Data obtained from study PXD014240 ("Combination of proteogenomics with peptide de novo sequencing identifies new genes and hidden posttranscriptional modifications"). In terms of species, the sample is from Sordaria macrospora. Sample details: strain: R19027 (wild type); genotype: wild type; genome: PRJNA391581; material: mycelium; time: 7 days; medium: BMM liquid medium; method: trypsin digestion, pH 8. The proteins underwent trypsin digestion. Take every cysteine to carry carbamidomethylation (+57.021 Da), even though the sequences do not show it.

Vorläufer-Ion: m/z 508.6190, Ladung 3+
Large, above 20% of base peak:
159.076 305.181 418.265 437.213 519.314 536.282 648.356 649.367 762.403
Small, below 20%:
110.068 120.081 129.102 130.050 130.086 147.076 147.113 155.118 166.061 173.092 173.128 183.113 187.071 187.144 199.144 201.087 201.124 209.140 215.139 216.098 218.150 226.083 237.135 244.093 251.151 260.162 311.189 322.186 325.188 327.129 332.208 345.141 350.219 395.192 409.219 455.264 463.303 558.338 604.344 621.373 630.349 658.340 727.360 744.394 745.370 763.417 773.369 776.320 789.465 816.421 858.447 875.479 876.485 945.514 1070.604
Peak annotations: {"147.113": "y1", "218.150": "y2", "305.181": "y3", "418.265": "y4", "519.314": "y5", "260.162": "y5++", "648.356": "y6", "762.403": "y7", "875.479": "y8", "187.071": "b2", "437.213": "b4", "536.282": "b5", "649.367": "b6", "325.188": "b6++", "876.485": "b8", "129.102": "y1-H2O", "130.086": "y1-NH3", "201.124": "y2-NH3", "630.349": "y6-H2O", "744.394": "y7-H2O", "745.370": "y7-NH3", "858.447": "y8-NH3", "1070.604": "y10-NH3", "604.344": "y11-NH3++", "159.076": "a2", "409.219": "a4", "621.373": "a6", "187.144": "internal TI-CO", "209.140": "internal HV-CO", "215.139": "internal TI", "216.098": "internal NE-CO", "226.083": "internal NE-H2O", "237.135": "internal HV", "244.093": "internal NE", "251.151": "internal IH", "322.186": "internal AIH", "327.129": "internal NET-H2O", "345.141": "internal NET", "350.219": "internal IHV", "463.303": "internal IHVL"}
Putative IDs:
- DAIHVLINETISAK (high)
Molecular formula: C67H114N18O22 | Monoisotopic mass: 1522.8355 Da | Explained intensity: 82% | Protein match: Coatomer subunit delta (SMACR_01924, A0A8S8ZHH7) | Taxon: Sordaria macrospora | Precursor neutral mass: 1522.835 Da | Residues the ladder does not order: D1-A2, I3-H4